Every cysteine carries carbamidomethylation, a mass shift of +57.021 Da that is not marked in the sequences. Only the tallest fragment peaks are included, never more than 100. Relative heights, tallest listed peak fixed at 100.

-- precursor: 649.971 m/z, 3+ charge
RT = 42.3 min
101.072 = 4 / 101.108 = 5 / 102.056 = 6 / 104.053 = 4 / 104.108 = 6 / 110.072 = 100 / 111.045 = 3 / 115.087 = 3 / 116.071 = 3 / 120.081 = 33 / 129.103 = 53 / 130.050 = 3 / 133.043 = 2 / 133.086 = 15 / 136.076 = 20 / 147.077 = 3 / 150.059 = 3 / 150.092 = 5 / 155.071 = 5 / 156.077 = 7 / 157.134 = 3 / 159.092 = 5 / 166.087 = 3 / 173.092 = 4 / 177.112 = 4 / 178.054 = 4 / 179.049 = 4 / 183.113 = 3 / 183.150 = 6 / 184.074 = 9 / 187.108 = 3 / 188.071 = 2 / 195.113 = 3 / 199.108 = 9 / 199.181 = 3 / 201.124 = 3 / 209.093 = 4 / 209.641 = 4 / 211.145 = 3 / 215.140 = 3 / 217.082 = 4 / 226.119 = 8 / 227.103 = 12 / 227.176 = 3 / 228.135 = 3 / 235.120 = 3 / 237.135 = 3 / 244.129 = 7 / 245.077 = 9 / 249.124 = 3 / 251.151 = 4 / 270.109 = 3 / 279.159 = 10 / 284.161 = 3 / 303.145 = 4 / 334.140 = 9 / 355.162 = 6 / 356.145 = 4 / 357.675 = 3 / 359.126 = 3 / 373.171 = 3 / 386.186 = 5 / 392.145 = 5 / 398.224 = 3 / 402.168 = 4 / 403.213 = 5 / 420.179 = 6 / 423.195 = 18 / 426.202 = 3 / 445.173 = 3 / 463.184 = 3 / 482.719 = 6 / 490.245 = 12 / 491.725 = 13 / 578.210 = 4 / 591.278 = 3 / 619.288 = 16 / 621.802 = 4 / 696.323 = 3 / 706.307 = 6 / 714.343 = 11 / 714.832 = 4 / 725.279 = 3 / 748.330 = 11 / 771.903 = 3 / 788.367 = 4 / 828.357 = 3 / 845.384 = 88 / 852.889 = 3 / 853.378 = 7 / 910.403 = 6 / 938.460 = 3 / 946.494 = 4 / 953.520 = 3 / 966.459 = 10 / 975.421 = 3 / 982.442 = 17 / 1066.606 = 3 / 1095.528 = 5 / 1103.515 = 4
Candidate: KDEFADFLHPEESPRM
Conf.: 99%
Lower-ranked matches: n/a
Formula: C86H126N22O28S; Intensity explained: 61%; Bond coverage: 14 of 15
Interpreted peaks: 101.108 (a1), 102.056 (imm E), 104.053 (imm M), 110.072 (imm H), 120.081 (imm F), 150.059 (y1), 217.082 (int ES), 226.119 (b2-H2O), 227.103 (b2-NH3), 235.120 (int HP), 244.129 (b2), 245.077 (int DE), 251.151 (int LH), 334.140 (int FAD), 355.162 (b3-H2O), 356.145 (b3-NH3), 373.171 (b3), 386.186 (y3-NH3), 392.145 (int DEF), 403.213 (y3), 423.195 (y7²⁺), 463.184 (int DEFA), 482.719 (y8-H2O²⁺), 490.245 (y4), 491.725 (y8²⁺), 591.278 (b5), 619.288 (y5), 621.802 (y10²⁺), 706.307 (b6), 714.832 (y12²⁺), 748.330 (y6), 788.367 (y13²⁺), 828.357 (y7-NH3), 845.384 (y7), 852.889 (y14²⁺), 853.378 (b7), 910.403 (y15²⁺), 938.460 (a8), 966.459 (b8), 982.442 (y8), 1095.528 (y9), 1103.515 (b9)

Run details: The material is from Macrostomum lignano. Sample conditions: strain: DV1; material: tail tissue; extract: deglycosylated. Protease for the digest: Lys-N. Instrument: Q Exactive, HCD.